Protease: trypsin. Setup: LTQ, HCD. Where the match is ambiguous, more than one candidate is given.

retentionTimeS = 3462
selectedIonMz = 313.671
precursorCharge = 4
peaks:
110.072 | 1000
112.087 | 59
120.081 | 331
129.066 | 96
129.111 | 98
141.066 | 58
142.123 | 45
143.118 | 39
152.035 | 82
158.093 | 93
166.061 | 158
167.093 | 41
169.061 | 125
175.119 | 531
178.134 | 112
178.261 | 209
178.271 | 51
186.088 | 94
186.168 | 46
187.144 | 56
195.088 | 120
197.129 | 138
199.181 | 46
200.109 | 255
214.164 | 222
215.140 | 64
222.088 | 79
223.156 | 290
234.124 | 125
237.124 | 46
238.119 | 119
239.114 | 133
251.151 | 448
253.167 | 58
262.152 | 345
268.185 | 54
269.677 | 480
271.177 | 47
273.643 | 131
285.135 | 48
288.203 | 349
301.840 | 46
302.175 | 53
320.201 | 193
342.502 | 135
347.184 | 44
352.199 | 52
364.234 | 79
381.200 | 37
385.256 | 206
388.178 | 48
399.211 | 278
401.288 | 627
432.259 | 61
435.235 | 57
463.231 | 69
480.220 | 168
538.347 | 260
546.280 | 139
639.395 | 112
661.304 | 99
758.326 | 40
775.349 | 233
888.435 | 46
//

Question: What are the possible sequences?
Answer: {"ILHINDFHSR": 0.99}

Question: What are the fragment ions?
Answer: immonium H at 110.072, immonium R-17 at 112.087, immonium F at 120.081, y1-17 at 158.093, y1 at 175.119, a2 at 199.181, y3^2 at 200.109, y2 at 262.152, y4^2 at 273.643, y8^3 at 342.502, b3 at 364.234, y3-18 at 381.200, y6^2 at 388.178, y3 at 399.211, internal HIND at 480.220, y4 at 546.280, y5 at 661.304, y6-17 at 758.326, y6 at 775.349, y7 at 888.435

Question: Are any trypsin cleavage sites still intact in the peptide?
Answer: Count: 0.

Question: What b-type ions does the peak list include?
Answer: b3.

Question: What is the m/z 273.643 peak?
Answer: The annotation at m/z 273.643 is y4^2, which stands for the last 4 residues (FHSR), charge 2+.